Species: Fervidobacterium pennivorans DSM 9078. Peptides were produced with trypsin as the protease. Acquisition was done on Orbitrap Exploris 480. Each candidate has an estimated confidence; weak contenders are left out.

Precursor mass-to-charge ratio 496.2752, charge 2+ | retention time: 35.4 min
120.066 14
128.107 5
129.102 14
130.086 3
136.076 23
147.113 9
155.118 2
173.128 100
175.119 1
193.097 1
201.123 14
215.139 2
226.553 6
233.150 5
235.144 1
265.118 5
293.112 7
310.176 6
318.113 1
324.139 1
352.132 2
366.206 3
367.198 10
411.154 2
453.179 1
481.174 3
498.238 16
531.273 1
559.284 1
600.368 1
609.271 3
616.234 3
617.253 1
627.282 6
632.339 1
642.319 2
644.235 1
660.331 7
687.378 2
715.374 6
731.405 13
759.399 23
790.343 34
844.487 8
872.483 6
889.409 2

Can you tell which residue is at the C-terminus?
Threonine, i.e. T.

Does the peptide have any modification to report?
No modification to report.

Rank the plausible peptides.
SSIRDTVIT
Confidence in the match: 99%
Lower-ranked matches: nothing close

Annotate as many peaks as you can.
120.066 y1+, 215.139 y2-H2O+, 233.150 y2+, 559.284 b5+, 632.339 a6+, 642.319 b6-H2O+, 660.331 b6+, 731.405 a7+, 759.399 b7+, 844.487 a8+, 872.483 b8+

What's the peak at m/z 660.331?
What appears at m/z 660.331 is b6+, namely the first 6 residues (SSIRDT), charge 1+.